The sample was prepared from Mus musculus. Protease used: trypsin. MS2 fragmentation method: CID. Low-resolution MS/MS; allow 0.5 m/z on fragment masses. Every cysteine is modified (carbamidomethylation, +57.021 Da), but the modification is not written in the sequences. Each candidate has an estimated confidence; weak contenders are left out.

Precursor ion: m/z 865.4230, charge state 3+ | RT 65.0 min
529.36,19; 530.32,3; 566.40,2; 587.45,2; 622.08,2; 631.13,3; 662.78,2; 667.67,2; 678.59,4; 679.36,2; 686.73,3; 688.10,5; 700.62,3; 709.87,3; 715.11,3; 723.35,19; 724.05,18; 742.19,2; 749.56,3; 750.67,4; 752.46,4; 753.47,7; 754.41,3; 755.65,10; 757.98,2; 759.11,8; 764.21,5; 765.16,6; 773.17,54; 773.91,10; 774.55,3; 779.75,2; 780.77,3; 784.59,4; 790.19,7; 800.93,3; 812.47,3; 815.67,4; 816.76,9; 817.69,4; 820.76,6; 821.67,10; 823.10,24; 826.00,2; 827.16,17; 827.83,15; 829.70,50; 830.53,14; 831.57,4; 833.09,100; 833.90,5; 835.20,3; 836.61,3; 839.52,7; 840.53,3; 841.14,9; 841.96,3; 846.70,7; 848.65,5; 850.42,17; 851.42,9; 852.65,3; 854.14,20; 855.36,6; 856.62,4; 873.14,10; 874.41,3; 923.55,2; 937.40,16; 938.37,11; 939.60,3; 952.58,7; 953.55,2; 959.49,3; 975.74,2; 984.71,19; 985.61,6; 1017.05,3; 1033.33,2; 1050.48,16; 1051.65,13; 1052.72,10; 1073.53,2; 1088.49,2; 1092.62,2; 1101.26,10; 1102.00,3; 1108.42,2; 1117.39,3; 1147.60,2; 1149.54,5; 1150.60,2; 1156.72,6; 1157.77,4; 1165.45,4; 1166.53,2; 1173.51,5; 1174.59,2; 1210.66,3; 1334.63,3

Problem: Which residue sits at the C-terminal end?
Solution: The residue is arginine (R).

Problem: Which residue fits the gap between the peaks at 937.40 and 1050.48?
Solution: The distance between the peaks is 113.08, which fits the residue mass of leucine or isoleucine (L/I), 113.08.

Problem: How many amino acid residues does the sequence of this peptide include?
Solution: 26 amino acid residues.

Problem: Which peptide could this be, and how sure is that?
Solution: GAHQGNLASSLHSNAVISPGS[Phospho]PSLGR
How sure: 0.98

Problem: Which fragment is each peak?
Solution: precursor-98^3 (833.09); b16^2 (773.17); b17^2 (829.70); y24^3 (823.10); b21-98^2 (984.71); y5 (529.36); b15^2 (723.35); y8 (850.42); y10 (1050.48); y9 (937.40); y9+i (938.37); y22^2 (1101.26); b18^2 (873.14); y8+i (851.42); y7 (753.47); y10-98 (952.58); y9-98 (839.52); y11 (1149.54); y8-98 (752.46); y9-98+i (840.53); y7+i (754.41); y5+i (530.32); y13 (1334.63); y10-98+i (953.55); y11+i (1150.60)

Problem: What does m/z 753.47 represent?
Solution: The identity of the m/z 753.47 peak is y7: the last 7 residues (GSPSLGR), charge 1+.